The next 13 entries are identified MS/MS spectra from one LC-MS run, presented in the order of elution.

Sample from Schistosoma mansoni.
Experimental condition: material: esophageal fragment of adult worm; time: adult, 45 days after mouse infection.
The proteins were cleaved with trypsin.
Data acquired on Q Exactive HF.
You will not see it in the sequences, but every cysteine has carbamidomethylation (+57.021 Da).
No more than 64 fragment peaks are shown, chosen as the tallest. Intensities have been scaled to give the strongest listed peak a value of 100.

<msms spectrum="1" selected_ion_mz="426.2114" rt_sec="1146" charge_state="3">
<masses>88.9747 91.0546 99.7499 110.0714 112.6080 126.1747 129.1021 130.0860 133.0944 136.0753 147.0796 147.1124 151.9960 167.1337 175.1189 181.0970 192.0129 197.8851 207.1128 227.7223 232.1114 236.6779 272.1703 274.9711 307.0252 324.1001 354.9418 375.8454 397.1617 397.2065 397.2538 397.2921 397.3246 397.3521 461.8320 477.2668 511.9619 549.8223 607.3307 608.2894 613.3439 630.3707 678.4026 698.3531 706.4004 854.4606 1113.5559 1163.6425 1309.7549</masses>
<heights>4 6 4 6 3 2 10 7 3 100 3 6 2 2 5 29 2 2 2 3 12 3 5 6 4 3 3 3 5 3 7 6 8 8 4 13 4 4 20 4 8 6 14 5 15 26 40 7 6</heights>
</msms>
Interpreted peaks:
- 175.1189: y1
- 272.1703: y2
- 630.3707: y5
- 854.4606: y7
- 477.2668: y8^2
- 1113.5559: y9
- 324.1001: b2
- 613.3439: y5-NH3
- 110.0714: imm H
- 136.0753: imm Y
Peptide: YCVSHTTRPR - 99%
Cleavages seen: 6 of 9; Species: Schistosoma mansoni; Measured neutral mass: 1275.612 Da

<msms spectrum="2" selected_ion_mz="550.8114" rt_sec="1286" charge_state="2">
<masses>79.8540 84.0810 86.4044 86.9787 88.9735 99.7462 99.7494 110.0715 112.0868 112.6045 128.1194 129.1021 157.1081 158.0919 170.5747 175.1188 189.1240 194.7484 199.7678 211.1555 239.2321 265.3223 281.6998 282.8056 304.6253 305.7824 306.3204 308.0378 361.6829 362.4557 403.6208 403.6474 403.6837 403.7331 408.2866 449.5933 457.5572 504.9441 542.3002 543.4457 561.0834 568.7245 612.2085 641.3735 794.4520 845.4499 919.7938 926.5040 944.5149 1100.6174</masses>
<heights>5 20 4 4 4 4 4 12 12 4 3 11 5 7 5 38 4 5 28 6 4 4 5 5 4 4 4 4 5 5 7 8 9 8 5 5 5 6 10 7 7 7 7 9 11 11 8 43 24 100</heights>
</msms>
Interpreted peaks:
- 175.1188: y1
- 845.4499: y8
- 944.5149: y9
- 641.3735: b6
- 926.5040: b9
- 157.1081: y1-H2O
- 158.0919: y1-NH3
- 794.4520: b8-NH3
- 542.3002: p-NH3^2
- 1100.6174: p
- 112.0868: imm R-NH3
Peptide: RVVASQVADR - 90%
Cleavages seen: 4 of 9; Species: Schistosoma mansoni; Measured neutral mass: 1099.608 Da

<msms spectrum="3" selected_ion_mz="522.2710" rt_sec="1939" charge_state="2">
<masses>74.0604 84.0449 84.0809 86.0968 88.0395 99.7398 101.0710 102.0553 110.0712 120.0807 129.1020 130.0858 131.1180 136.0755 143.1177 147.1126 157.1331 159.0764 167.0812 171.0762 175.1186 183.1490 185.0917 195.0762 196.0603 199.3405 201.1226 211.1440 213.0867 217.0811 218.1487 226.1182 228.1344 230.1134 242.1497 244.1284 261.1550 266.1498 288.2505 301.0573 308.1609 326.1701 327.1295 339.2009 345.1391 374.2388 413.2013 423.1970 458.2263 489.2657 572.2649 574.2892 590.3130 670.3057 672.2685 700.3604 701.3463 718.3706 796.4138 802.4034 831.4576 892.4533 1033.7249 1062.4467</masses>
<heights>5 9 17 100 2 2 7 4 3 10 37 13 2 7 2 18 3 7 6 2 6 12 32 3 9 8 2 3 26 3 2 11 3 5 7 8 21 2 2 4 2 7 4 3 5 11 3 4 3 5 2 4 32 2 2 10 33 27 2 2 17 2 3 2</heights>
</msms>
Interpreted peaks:
- 147.1126: y1
- 261.1550: y2
- 374.2388: y3
- 489.2657: y4
- 590.3130: y5
- 718.3706: y6
- 831.4576: y7
- 213.0867: b2
- 326.1701: b3
- 670.3057: b6
- 129.1020: y1-H2O
- 130.0858: y1-NH3
- 244.1284: y2-NH3
- 700.3604: y6-H2O
- 701.3463: y6-NH3
- 195.0762: b2-H2O
- 308.1609: b3-H2O
- 88.0395: a1
- 185.0917: a2
- 183.1490: PI-CO internal
- 211.1440: PI internal
- 217.0811: TD internal
- 228.1344: IN internal
- 230.1134: QT internal
- 242.1497: IQ internal
- 327.1295: QTD-H2O internal
- 339.2009: PIQ internal
- 345.1391: QTD internal
- 458.2263: IQTD internal
- 74.0604: imm T
- 84.0449: imm Q-NH3
- 84.0809: imm K-NH3
- 86.0968: imm L/I
- 101.0710: imm Q
Peptide: DPIQTDINK - 99%
Cleavages seen: 7 of 8; Measured neutral mass: 1042.527 Da

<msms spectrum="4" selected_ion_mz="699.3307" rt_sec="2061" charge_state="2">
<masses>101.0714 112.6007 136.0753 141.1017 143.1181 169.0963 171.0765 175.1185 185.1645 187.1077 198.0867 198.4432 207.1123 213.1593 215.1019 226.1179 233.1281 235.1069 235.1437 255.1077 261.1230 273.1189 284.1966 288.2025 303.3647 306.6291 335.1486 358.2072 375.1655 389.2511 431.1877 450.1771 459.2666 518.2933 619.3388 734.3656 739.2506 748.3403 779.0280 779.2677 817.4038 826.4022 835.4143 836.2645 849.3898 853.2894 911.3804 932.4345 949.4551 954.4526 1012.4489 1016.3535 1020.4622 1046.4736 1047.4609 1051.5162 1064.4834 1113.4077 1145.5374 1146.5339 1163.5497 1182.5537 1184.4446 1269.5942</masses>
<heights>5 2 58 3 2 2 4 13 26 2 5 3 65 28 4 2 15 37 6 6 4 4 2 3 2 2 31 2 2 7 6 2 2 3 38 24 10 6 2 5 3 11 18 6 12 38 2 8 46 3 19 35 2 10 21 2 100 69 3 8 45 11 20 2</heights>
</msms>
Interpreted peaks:
- 175.1185: y1
- 288.2025: y2
- 389.2511: y3
- 518.2933: y4
- 619.3388: y5
- 734.3656: y6
- 835.4143: y7
- 949.4551: y8
- 1064.4834: y9
- 1163.5497: y10
- 235.1069: b2
- 817.4038: y7-H2O
- 932.4345: y8-NH3
- 1046.4736: y9-H2O
- 1047.4609: y9-NH3
- 1145.5374: y10-H2O
- 1146.5339: y10-NH3
- 431.1877: b4-H2O
- 207.1123: a2
- 187.1077: VD-CO internal
- 215.1019: VD internal
- 136.0753: imm Y
Peptide: AYVDNTDTETIR - 99%
Cleavages seen: 10 of 11; Species: Schistosoma mansoni; Measured neutral mass: 1396.647 Da
Probable co-eluting peptide: VLAPYNCEDCR, charge 2, m/z 698.80; its peaks: b2 213.1593, b3 284.1966, y2 335.1486, y3 450.1771, y5 739.2506, y6 853.2894, y7 1016.3535, y8 1113.4077, y9 1184.4446

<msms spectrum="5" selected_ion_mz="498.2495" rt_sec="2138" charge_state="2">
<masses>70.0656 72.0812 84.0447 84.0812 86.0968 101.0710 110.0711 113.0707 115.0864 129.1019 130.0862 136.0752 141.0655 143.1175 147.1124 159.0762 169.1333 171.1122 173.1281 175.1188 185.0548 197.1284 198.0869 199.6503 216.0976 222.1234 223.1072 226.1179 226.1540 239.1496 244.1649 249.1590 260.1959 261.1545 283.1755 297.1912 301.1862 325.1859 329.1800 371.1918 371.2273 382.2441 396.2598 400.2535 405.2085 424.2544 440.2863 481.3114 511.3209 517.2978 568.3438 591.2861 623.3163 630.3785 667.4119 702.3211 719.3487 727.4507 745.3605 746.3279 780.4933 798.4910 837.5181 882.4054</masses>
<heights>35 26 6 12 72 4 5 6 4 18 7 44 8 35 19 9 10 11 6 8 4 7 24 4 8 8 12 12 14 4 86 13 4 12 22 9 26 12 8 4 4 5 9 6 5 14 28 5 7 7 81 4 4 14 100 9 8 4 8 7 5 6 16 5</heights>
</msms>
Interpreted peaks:
- 147.1124: y1
- 719.3487: y6
- 882.4054: y7
- 405.2085: b3
- 591.2861: b4
- 129.1019: y1-H2O
- 130.0862: y1-NH3
- 702.3211: y6-NH3
- 249.1590: a2
- 84.0447: imm Q-NH3
- 84.0812: imm K-NH3
- 86.0968: imm L/I
- 101.0710: imm Q
- 136.0752: imm Y
Peptide: LYQWNGSK - 99%
Cleavages seen: 5 of 7; Species: Schistosoma mansoni; Measured neutral mass: 994.484 Da
Probable co-eluting peptide: GTGIVGAPVPK, charge 2, m/z 498.30; its peaks: b2 159.0762, b3 216.0976, y2 244.1649, b4 329.1800, y4 440.2863, y5 511.3209, y6 568.3438, y7 667.4119, y8 780.4933, y9 837.5181

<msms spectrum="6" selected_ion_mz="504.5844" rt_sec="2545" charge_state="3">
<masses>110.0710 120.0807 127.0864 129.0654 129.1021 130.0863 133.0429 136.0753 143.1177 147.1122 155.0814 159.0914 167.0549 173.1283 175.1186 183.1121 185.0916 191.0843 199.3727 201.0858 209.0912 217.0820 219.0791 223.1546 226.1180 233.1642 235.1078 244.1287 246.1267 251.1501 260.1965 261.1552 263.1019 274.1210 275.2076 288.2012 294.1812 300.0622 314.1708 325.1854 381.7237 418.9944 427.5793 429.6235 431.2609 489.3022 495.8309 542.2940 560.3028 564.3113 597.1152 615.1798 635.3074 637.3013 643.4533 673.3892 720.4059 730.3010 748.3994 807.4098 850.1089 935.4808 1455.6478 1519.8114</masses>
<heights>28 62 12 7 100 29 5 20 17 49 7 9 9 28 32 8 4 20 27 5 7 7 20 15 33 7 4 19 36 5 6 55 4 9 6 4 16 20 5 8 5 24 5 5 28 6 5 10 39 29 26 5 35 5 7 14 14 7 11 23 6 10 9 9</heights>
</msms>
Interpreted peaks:
- 147.1122: y1
- 261.1552: y2
- 431.2609: y4
- 560.3028: y5
- 673.3892: y6
- 935.4808: y8
- 219.0791: b2
- 129.1021: y1-H2O
- 130.0863: y1-NH3
- 244.1287: y2-NH3
- 542.2940: y5-H2O
- 155.0814: b2-CH4SO
- 191.0843: a2
- 314.1708: LEA internal
- 120.0807: imm F
Peptide: M[+15.9949]ATEKDFLEAVNK - 99%
Cleavages seen: 7 of 12; Measured neutral mass: 1510.731 Da

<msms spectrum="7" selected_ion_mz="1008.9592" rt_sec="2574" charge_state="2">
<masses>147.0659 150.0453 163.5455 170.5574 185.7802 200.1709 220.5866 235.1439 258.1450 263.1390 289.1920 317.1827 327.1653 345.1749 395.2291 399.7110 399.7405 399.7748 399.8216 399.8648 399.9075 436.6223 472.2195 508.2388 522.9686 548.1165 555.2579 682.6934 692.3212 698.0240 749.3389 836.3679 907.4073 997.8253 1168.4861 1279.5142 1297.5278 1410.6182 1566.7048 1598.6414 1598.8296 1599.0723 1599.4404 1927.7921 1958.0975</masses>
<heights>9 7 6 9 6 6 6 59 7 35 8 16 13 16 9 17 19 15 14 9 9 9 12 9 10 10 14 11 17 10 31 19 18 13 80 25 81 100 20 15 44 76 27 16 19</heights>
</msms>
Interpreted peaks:
- 395.2291: y3
- 555.2579: y4
- 692.3212: y5
- 749.3389: y6
- 836.3679: y7
- 907.4073: y8
- 1168.4861: y10
- 1297.5278: y11
- 1410.6182: y12
- 1566.7048: y14
- 263.1390: b2
- 508.2388: b5
- 1279.5142: y11-H2O
- 235.1439: a2
- 258.1450: TGV internal
- 345.1749: VSTG internal
Peptide: YVSTGVLECTASGHCTFK - 99%
Cleavages seen: 12 of 17; Species: Schistosoma mansoni; Measured neutral mass: 2015.904 Da

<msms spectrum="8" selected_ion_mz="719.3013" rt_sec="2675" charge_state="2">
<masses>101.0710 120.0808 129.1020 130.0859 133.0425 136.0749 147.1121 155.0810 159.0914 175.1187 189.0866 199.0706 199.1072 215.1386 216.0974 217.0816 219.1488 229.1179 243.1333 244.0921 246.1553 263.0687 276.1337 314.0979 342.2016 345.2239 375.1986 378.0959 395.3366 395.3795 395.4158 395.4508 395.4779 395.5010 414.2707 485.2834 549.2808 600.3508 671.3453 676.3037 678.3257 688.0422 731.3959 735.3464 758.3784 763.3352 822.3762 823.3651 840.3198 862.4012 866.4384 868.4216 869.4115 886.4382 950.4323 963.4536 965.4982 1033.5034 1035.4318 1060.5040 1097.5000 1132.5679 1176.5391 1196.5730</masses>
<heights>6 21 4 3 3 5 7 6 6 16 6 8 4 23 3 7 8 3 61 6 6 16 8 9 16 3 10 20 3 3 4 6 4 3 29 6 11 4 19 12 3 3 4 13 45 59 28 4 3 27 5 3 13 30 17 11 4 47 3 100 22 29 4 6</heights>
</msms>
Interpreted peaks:
- 175.1187: y1
- 246.1553: y2
- 375.1986: y3
- 676.3037: y5
- 763.3352: y6
- 862.4012: y7
- 963.4536: y8
- 1060.5040: y9
- 263.0687: b2
- 378.0959: b3
- 199.0706: b2-CH4SO
- 314.0979: b3-CH4SO
- 159.0914: imm W
Peptide: M[+15.9949]DDPTVSWDEAR - 99%
Cleavages seen: 9 of 11; Species: Schistosoma mansoni; Measured neutral mass: 1436.588 Da
Probable co-eluting peptide: IEVFQSGEGM[+15.9949]GIR, charge 2, m/z 719.85; its peaks: b2 243.1333, b3 342.2016, y3 345.2239, y5 549.2808, y6 678.3257, y7 735.3464, y8 822.3762, y9 950.4323, y10 1097.5000, y11 1196.5730

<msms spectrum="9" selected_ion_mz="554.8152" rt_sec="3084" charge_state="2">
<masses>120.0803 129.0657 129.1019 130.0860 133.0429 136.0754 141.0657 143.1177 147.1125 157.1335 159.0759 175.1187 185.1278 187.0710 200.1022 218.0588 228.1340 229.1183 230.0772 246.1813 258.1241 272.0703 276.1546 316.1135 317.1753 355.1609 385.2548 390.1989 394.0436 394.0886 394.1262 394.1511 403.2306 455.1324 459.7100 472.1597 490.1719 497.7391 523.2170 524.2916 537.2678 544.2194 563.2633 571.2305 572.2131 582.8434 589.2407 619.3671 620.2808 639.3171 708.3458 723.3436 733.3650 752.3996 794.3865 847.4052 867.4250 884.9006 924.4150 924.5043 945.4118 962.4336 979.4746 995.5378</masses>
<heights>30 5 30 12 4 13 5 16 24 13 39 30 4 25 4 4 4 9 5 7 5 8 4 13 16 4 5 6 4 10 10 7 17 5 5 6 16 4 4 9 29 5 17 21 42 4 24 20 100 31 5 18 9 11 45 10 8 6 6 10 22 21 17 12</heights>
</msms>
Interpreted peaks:
- 147.1125: y1
- 924.5043: y8
- 995.5378: y9
- 185.1278: b2
- 129.1019: y1-H2O
- 130.0860: y1-NH3
- 157.1335: a2
- 120.0803: imm F
Peptide: IASDTTFLLK - 90%
Cleavages seen: 3 of 9; Species: Schistosoma mansoni; Measured neutral mass: 1107.616 Da
Probable co-eluting peptide: QCSNVIDNLGCIDR, charge 3, m/z 555.25; its peaks: y1 175.1187, y3 403.2306, b4 490.1719, y4 563.2633, b5 589.2407, y5 620.2808, y6 733.3650, y7 847.4052, y8 962.4336

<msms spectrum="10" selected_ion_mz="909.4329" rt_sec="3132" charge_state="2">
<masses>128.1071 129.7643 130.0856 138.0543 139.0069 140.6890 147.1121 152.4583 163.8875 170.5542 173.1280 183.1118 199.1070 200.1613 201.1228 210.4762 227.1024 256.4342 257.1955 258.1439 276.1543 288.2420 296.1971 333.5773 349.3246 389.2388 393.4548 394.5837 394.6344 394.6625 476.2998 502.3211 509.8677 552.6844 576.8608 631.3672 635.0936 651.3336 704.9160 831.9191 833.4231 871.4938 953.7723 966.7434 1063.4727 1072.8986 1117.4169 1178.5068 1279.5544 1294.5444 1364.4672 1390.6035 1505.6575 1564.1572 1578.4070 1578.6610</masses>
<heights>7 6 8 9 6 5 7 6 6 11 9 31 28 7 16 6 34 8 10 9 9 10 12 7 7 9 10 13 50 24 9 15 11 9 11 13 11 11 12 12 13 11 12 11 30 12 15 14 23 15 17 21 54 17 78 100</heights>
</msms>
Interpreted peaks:
- 147.1121: y1
- 276.1543: y2
- 389.2388: y3
- 502.3211: y4
- 631.3672: y5
- 833.4231: y7
- 1063.4727: y9
- 201.1228: b2
- 130.0856: y1-NH3
- 258.1439: y2-H2O
- 183.1118: b2-H2O
- 296.1971: b3-H2O
- 173.1280: a2
Peptide: VTIPETNDDSDEILEK - 99%
Cleavages seen: 8 of 15; Measured neutral mass: 1816.851 Da

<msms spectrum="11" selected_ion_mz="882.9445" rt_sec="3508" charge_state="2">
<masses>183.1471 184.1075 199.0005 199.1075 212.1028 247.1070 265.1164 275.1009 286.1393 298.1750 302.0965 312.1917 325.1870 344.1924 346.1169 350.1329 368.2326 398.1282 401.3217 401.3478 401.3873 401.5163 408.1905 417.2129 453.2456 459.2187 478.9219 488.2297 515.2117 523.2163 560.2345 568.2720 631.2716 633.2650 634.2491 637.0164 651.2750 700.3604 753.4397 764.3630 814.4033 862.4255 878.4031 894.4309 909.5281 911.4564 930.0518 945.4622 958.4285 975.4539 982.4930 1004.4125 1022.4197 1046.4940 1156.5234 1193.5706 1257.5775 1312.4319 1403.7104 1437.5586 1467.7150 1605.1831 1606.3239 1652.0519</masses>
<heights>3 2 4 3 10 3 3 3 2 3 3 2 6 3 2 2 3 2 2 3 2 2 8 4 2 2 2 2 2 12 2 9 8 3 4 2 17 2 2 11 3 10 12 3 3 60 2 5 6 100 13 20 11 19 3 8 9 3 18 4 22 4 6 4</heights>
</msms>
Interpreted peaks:
- 862.4255: y8
- 1156.5234: y10
- 1257.5775: y11
- 1467.7150: y13
- 199.1075: b2
- 298.1750: b3
- 945.4622: y9-CH4SO
- 1193.5706: y11-CH4SO
- 1403.7104: y13-CH4SO
Peptide: TPVPITFM[+15.9949]GTDDSIVR - 90%
Cleavages seen: 5 of 15; Measured neutral mass: 1763.874 Da

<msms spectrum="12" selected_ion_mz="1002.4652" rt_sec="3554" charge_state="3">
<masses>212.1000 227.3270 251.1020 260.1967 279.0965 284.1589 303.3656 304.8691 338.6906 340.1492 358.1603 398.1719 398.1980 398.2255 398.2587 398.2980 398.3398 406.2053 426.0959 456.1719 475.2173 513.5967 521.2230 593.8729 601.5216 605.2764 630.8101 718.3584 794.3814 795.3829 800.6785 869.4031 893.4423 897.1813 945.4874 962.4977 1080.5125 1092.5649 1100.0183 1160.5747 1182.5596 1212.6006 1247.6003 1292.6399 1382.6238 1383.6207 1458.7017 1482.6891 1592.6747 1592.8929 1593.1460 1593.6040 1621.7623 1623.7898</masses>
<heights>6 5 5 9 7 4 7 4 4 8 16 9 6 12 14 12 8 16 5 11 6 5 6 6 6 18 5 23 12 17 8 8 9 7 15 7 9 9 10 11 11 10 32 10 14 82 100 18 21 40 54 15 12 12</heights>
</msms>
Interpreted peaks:
- 260.1967: y2
- 605.2764: y5
- 718.3584: y6
- 945.4874: y8
- 1160.5747: y10
- 1247.6003: y11
- 1458.7017: y13
- 1621.7623: y14
- 1182.5596: y21^2
- 284.1589: b3
- 869.4031: b8
- 456.1719: PEND internal
Peptide: VSPENDLNNSNSIYPNSSQNLIDDDIK - 90%
Cleavages seen: 11 of 26; Species: Schistosoma mansoni; Measured neutral mass: 3004.374 Da
Probable co-eluting peptide: EIDYVSDTDAVGTMVSSGR, charge 2, m/z 1001.46; its peaks: b3 358.1603, y4 406.2053, b4 521.2230, y8 794.3814, y9 893.4423, y14 1382.6238

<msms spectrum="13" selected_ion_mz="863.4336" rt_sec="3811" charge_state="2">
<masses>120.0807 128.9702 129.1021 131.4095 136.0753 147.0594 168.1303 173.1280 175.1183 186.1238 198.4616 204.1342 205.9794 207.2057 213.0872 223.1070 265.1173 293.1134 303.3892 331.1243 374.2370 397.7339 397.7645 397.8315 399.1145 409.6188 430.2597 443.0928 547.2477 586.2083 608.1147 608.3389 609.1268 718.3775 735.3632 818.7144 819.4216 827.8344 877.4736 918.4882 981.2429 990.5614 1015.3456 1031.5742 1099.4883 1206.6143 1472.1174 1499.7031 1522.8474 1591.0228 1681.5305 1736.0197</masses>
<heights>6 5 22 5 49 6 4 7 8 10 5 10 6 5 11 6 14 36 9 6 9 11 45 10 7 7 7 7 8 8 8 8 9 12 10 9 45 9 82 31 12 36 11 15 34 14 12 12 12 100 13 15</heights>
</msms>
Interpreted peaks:
- 374.2370: y3
- 608.3389: y5
- 877.4736: y8
- 990.5614: y9
- 1206.6143: y11
- 293.1134: b2
- 129.1021: y1-H2O
- 265.1173: a2
- 331.1243: NSE internal
- 120.0807: imm F
- 136.0753: imm Y
Peptide: YELNSELPTASFLNK - 90%
Cleavages seen: 6 of 14; Species: Schistosoma mansoni; Measured neutral mass: 1724.853 Da